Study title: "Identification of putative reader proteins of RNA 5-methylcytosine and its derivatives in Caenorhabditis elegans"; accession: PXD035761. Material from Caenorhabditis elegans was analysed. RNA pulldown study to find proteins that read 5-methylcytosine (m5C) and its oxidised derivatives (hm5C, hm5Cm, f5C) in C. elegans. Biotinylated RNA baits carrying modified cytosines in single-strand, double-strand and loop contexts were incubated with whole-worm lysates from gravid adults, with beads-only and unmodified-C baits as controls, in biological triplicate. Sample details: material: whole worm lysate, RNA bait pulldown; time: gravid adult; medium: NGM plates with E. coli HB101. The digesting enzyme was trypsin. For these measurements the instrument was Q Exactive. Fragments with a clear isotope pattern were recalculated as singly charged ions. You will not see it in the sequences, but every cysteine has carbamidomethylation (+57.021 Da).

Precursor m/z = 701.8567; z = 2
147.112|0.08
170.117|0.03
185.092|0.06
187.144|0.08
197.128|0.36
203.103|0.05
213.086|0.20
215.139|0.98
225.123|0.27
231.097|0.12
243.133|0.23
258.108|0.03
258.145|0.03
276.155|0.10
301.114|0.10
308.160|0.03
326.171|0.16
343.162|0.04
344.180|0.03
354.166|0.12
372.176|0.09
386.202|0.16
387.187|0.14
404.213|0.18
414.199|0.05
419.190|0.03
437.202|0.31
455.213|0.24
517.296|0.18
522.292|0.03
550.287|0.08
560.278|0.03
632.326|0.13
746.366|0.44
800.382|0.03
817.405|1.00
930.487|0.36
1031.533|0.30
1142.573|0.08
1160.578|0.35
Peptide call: EIETLANDIQEK (99%)
Modifications: none
Formula: C59H99N15O24
Calculated mass: 1401.6987 Da
Share of listed intensity explained: 84%
Precursor neutral mass: 1401.699 Da
Peak annotations: {"y1": 147.112, "ET-CO internal": 203.103, "ET-H2O internal": 213.086, "a2": 215.139, "b2-H2O": 225.123, "ET internal": 231.097, "b2": 243.133, "QE internal": 258.108, "y2-H2O": 258.145, "y2": 276.155, "AND internal": 301.114, "NDI internal": 343.162, "a3": 344.180, "b3-H2O": 354.166, "b3": 372.176, "y3-H2O": 386.202, "y3-NH3": 387.187, "y3": 404.213, "LAND internal": 414.199, "b4-H2O": 455.213, "y4": 517.296, "y5": 632.326, "y6": 746.366, "y7-NH3": 800.382, "y7": 817.405, "y8": 930.487, "y9": 1031.533, "y10-H2O": 1142.573, "y10": 1160.578}